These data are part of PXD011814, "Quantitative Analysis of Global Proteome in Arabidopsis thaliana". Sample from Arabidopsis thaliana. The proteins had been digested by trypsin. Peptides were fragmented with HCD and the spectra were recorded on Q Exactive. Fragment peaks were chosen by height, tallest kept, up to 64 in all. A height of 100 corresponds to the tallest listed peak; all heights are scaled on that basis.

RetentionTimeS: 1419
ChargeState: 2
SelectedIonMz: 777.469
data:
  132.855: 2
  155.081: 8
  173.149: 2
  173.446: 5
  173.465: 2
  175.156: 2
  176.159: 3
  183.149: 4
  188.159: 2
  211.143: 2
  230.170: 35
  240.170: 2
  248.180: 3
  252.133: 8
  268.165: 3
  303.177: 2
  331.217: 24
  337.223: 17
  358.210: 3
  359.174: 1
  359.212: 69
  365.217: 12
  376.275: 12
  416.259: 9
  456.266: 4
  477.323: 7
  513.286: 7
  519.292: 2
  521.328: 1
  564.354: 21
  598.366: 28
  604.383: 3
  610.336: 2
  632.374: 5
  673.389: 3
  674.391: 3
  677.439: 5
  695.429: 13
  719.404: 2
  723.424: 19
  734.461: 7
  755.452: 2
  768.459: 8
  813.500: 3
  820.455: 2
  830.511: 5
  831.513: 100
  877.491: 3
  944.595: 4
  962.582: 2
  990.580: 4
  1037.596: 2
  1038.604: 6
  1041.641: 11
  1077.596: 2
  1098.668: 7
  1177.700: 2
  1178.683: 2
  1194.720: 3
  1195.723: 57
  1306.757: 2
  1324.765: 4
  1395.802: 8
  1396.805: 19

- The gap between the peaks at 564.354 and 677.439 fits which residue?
  The separation is 113.085, consistent with leucine or isoleucine (L/I) at residue mass 113.084.

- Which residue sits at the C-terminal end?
  Lysine, K.

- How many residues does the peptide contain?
  The peptide has 11 residues.

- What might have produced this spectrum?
  (tmt)-EPGPLPGISTK(tmt) (very strong)

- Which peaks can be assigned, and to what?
  y1 at 376.275, y2 at 477.323, y3 at 564.354, y4 at 677.439, y5 at 734.461, y6 at 831.513, y6++ at 416.259, y7 at 944.595, y8 at 1041.641, y8++ at 521.328, y9 at 1098.668, y10 at 1195.723, y10++ at 598.366, b1 at 359.212, b2 at 456.266, b3 at 513.286, b4 at 610.336, b5 at 723.424, b7 at 877.491, b8 at 990.580, y6-H2O at 813.500, a1 at 331.217, a5 at 695.429, a8 at 962.582, parent-H2O++ at 768.459, internal-PG at 155.081, internal-PL-CO at 183.149, internal-PL at 211.143, internal-PGP at 252.133, internal-GPL at 268.165, internal-PGPL at 365.217, internal-PGPLPG at 519.292, intact tag at 230.170

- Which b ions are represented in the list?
  b1, b2, b3, b4, b5, b7 and b8.